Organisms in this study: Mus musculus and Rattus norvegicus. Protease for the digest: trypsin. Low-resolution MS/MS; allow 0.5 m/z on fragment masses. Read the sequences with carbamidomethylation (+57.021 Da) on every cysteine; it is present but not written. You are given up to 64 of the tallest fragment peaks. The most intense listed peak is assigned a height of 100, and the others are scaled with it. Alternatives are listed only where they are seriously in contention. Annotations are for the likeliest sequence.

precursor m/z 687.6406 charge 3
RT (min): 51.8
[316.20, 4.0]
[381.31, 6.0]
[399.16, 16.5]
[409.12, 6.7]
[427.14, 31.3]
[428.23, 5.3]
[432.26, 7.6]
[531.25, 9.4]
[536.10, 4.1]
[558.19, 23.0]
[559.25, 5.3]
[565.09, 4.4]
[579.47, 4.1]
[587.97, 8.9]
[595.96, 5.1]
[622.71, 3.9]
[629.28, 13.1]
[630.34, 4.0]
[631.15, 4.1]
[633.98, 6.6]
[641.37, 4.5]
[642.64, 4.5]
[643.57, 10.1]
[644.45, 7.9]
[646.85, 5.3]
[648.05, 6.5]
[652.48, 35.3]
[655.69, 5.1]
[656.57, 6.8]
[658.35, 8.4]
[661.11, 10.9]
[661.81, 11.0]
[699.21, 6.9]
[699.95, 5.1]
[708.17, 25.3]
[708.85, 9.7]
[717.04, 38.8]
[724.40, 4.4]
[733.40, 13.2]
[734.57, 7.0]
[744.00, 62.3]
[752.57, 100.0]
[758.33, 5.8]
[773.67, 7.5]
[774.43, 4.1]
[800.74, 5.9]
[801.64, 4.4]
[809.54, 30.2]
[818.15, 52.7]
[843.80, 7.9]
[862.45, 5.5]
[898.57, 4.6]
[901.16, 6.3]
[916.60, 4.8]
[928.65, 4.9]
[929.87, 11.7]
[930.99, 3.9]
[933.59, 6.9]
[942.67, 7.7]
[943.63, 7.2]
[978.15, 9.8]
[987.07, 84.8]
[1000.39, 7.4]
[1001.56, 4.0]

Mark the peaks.
mz,ion
733.40,y7
862.45,y8 +E
531.25,y10++ +KA
587.97,y11++ +L
652.48,y12++ +E
717.04,y13++ +E
752.57,y14++ +A
818.15,y15++ +M
427.14,b4
558.19,b5 +M
629.28,b6 +A
758.33,b7 +E
1000.39,b9 +EL
929.87,b17++
658.35,b18+++ +N
643.57,y12-H2O++
409.12,b4-H2O
399.16,a4
708.17,y13-H2O++ or y13-NH3++
428.23,b4 13C
559.25,b5 13C
630.34,b6 13C
734.57,y7 13C
1001.56,b9 13C

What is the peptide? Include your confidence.
* (pyro)-QDSLMAEELKAENKDDGNA | 99%